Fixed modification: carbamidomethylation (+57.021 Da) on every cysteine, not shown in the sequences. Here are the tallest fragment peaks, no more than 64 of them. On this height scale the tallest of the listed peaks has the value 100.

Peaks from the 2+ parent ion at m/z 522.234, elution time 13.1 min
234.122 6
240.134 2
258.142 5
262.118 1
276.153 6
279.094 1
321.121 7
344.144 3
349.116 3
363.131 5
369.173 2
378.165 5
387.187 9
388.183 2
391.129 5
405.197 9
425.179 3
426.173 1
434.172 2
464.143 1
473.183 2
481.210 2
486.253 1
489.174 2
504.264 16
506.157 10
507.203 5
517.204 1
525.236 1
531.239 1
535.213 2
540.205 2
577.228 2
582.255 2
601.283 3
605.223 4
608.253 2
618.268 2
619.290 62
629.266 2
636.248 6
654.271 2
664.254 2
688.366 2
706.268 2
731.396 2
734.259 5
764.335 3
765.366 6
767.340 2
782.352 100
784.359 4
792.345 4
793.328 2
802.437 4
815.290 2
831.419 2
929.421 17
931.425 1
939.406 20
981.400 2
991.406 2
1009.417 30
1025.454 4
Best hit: NFYDVEEK
Chance of being right: 99%
Mods: none
Elemental formula: C47H66N10O17
Theoretical neutral mass: 1042.4607 Da
Share of listed intensity explained: 61%
Neutral mass: 1042.453 Da
Order not fixed by the main ion series: E7-K8
Fragment annotation:
234.122 a2
258.142 y2-18
262.118 b2
276.153 y2
279.094 int. YD
344.144 int. DVE
378.165 int. YDV
387.187 y3-18
405.197 y3
425.179 b3
473.183 int. DVEE
486.253 y4-18
504.264 y4
507.203 int. YDVE
540.205 b4
601.283 y5-18
619.290 y5
764.335 y6-18
782.352 y6
929.421 y7

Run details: Digestion was done with trypsin. These spectra were measured on timsTOF Pro.